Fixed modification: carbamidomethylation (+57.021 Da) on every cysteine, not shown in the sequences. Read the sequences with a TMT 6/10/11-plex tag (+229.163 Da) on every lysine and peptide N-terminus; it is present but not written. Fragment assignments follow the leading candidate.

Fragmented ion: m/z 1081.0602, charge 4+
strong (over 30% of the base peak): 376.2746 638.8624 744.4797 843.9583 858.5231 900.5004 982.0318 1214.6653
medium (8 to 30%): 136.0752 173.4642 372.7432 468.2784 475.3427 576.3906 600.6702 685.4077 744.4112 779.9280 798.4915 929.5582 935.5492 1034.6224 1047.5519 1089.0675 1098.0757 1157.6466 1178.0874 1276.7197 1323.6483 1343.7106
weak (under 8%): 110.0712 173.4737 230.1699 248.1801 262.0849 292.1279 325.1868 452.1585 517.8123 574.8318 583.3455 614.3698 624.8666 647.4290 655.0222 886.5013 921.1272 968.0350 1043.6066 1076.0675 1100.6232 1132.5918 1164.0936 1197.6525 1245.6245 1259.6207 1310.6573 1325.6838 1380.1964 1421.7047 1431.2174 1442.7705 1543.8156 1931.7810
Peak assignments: 376.2746 y1 | 475.3427 y2 | 576.3906 y3 | 647.4290 y4 | 744.4797 y5 | 372.7432 y5++ | 858.5231 y6 | 929.5582 y7 | 1043.6066 y8 | 1100.6232 y9 | 1157.6466 y10 | 1214.6653 y11 | 1343.7106 y12 | 1442.7705 y13 | 1543.8156 y14 | 614.3698 b4 | 685.4077 b5 | 798.4915 b6 | 935.5492 b7 | 468.2784 b7++ | 1034.6224 b8 | 517.8123 b8++ | 574.8318 b10++ | 1276.7197 b11 | 638.8624 b11++ | 744.4112 b14++ | 779.9280 b15++ | 843.9583 b16++ | 900.5004 b17++ | 982.0318 b18++ | 262.0849 internal-TC | 292.1279 internal-YQ | 452.1585 internal-CYQ | 110.0712 imm. H | 136.0752 imm. Y | 230.1699 cleaved tag
Likeliest peptide: AEAIALHVGGQPGGAQLYM(ox)TCYQLTVEGGGNANPATVK with an M+3 precursor
Probability correct: 98%
Share of listed intensity explained: 77%
Measured neutral mass: 4320.212 Da (M+3 peak)
Order not shown by the fragments: A1-I4, P12-G14, M19-L24

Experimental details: Sample from Thermochaetoides thermophila. Sample conditions: strain: CGMCC 3.17990; material: mycelium; medium: CCM medium; time: 3 days growth; temperature: 30, 50 and 55 °C mixed in one TMT set; fraction: 13. The protein sample was treated with trypsin for digestion. Mass spectrometer: Q Exactive Plus. Fragmentation method: HCD.